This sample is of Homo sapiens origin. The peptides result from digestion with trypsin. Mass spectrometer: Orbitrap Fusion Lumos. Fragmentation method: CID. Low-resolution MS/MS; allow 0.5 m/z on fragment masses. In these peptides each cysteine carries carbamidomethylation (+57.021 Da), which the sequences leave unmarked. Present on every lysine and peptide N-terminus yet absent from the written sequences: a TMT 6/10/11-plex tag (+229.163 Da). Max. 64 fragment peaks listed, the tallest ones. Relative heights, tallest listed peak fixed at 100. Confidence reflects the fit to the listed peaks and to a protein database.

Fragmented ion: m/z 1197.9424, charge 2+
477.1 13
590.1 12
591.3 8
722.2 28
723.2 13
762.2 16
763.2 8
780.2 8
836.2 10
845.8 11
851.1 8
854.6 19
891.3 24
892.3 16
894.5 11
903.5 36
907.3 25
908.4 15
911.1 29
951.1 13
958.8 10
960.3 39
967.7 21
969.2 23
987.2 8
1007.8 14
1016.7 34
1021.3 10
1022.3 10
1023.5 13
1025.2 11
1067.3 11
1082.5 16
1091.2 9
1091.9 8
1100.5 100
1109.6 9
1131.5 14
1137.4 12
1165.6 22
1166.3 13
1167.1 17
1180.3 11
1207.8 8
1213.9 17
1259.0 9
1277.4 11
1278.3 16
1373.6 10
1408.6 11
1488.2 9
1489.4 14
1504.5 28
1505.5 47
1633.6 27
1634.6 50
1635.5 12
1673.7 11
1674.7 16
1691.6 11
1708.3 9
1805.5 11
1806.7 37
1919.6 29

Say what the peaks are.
[(477.1, "y4"), (590.1, "y5"), (722.2, "b4"), (723.2, "b4 M+1"), (762.2, "y7"), (763.2, "y7 M+1"), (836.2, "b6"), (891.3, "y8"), (892.3, "y8 M+1"), (907.3, "b7"), (908.4, "b7 M+1"), (1022.3, "b8"), (1137.4, "b9"), (1277.4, "b11-H3PO4"), (1504.5, "b12"), (1633.6, "b13"), (1805.5, "b15")]

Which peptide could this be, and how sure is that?
M[+15.9949]ESEGGADDS[+79.9663]AEEGDLLDDD
How sure: 99%

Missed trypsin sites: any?
None present.